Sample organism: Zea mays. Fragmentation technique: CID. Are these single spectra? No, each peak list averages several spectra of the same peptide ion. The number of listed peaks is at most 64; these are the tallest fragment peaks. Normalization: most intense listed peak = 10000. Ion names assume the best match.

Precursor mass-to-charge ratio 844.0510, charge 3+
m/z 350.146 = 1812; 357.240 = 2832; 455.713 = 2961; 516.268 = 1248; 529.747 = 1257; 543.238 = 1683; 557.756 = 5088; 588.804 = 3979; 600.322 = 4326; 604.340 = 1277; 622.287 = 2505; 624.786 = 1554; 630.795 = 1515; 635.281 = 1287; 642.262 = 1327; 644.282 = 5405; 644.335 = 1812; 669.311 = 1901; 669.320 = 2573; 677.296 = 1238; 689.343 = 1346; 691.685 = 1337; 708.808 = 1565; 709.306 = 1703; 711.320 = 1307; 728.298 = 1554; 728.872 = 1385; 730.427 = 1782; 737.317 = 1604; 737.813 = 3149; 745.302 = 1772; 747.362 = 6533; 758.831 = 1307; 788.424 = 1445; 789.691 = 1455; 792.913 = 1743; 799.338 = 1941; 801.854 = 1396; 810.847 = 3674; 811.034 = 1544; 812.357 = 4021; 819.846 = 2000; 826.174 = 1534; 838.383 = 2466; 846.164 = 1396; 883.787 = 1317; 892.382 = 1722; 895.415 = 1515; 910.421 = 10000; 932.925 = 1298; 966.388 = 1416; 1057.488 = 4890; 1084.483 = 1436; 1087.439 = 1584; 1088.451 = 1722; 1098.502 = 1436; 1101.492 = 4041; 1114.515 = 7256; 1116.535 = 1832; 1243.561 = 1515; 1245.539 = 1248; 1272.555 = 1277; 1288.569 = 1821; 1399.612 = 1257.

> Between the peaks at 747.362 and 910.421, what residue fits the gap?
A residue mass of 163.063, that of tyrosine (Y), matches the observed gap of 163.059.

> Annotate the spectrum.
350.146 b2, 357.240 y3, 455.713 y7^2+, 557.756 y9^2+, 600.322 y5, 622.287 y10^2+, 635.281 b10-18^2+, 644.282 b10^2+, 708.808 b11^2+, 709.306 b11^2+ iso1, 728.298 b12-18^2+, 737.317 b12^2+, 747.362 y6, 758.831 y12^2+, 801.854 b13-18^2+, 810.847 b13^2+, 838.383 p-17^3+, 892.382 b14^2+, 910.421 y7, 1057.488 y8, 1087.439 b17^2+, 1101.492 b9, 1114.515 y9, 1243.561 y10

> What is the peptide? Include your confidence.
1) WYLDHLDASWEGFYM(ox)NEPLK (0.99)

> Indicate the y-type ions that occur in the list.
y3, y5, y6, y7, y8, y9, y10 and y12.

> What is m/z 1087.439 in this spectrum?
The peak at m/z 1087.439 is assigned to b17^2+, which represents the first 17 residues (WYLDHLDASWEGFYMNE), charge 2+.

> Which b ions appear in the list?
b2, b9, b10, b11, b12, b13, b14 and b17.